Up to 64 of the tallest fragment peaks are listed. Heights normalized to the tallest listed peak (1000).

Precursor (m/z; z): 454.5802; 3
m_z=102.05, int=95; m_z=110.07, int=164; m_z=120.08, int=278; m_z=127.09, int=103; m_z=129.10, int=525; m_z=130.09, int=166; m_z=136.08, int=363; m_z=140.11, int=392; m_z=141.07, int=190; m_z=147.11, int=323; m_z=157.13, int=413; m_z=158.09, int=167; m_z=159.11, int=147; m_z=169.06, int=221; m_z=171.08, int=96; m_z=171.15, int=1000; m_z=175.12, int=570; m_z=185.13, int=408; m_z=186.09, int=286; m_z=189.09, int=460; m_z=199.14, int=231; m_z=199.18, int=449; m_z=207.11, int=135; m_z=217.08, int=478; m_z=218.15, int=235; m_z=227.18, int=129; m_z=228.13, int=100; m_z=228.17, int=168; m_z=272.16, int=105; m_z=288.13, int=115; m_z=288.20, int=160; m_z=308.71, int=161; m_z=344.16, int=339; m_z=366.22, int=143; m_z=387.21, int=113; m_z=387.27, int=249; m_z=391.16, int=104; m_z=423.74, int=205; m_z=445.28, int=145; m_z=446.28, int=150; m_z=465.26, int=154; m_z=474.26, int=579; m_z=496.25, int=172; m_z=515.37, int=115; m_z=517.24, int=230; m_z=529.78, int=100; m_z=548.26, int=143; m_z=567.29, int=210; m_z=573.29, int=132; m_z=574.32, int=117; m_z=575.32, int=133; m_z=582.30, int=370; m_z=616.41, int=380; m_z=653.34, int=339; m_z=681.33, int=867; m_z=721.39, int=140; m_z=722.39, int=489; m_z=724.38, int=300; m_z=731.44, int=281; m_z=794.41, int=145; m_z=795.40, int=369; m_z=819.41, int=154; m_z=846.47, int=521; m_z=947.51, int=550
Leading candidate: VVSETN[Deamidated]DTKVLR (99%)
Precursor error: -0.8 ppm
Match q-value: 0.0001
Source protein: Keratin, type I cytoskeletal 18 (KRT18, P05783)
Residues: 418-429
Protein's organism: Homo sapiens
Peak identities: 102.05 Imm-E; 158.09 y1-NH3+; 171.15 a2+; 175.12 y1+; 199.14 b2+; 288.20 y2+; 308.71 y5++; 366.22 y6++; 387.27 y3+; 423.74 y7++; 465.26 y8-H2O++; 474.26 y8++; 515.37 y4+; 529.78 y9-H2O++; 573.29 y10-H2O++; 582.30 y10++; 616.41 y5+; 731.44 y6+; 846.47 y7+; 947.51 y8+

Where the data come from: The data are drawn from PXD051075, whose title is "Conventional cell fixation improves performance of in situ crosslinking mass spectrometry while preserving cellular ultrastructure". Species listed for the study: Escherichia coli and Homo sapiens. The study tests whether pre-fixing cells with 4% formaldehyde, optionally followed by Triton X-100 permeabilization, preserves cell structure and improves in situ protein labeling and crosslinking for crosslinking mass spectrometry. These runs are monovalent NHS-ester labeling experiments in A549 lung carcinoma cells, comparing live cells with formaldehyde-fixed and fixed plus permeabilized cells, to measure the percent of the proteome labeled. The protease here was trypsin. Spectra were acquired by HCD fragmentation; the instrument was Orbitrap Eclipse.